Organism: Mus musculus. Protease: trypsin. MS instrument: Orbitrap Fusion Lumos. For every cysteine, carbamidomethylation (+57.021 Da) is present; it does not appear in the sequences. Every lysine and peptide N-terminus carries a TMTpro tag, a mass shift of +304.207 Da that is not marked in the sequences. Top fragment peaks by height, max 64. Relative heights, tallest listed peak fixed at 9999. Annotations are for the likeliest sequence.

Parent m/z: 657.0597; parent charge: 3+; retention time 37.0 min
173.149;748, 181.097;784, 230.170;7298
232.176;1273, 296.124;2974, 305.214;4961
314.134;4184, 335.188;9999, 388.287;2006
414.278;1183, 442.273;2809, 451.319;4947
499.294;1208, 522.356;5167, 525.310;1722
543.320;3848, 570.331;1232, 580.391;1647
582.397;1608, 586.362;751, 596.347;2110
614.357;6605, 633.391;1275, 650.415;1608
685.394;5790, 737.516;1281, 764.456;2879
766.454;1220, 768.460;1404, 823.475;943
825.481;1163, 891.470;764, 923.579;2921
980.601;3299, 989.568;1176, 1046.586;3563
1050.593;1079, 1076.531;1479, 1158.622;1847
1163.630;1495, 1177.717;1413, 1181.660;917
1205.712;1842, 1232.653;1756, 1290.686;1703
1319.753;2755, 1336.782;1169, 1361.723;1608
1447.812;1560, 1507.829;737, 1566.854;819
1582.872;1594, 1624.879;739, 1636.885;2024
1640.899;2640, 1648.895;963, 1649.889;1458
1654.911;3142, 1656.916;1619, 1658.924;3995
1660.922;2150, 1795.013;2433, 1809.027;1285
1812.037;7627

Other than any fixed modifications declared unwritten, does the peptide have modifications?
None.

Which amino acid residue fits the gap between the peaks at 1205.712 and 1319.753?
The interval measures 114.041 and matches asparagine (N), residue mass 114.043.

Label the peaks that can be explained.
451.319 y1 | 522.356 y2 | 650.415 y3 | 764.456 y4 | 989.568 y6 | 1046.586 y7 | 1232.653 y9 | 737.516 b1 | 923.579 b3 | 980.601 b4 | 1205.712 b6 | 1319.753 b7 | 1447.812 b8 | 633.391 y3-NH3 | 1177.717 a6 | 305.214 whole tag

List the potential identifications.
1) KGEGPQNQAK (confidence 99%)

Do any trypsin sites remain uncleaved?
The missed-cleavage count is 1, with no cut after K1.

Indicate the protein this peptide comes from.
Ribosome-binding protein 1 (Rrbp1, Q99PL5), residues 662 to 671.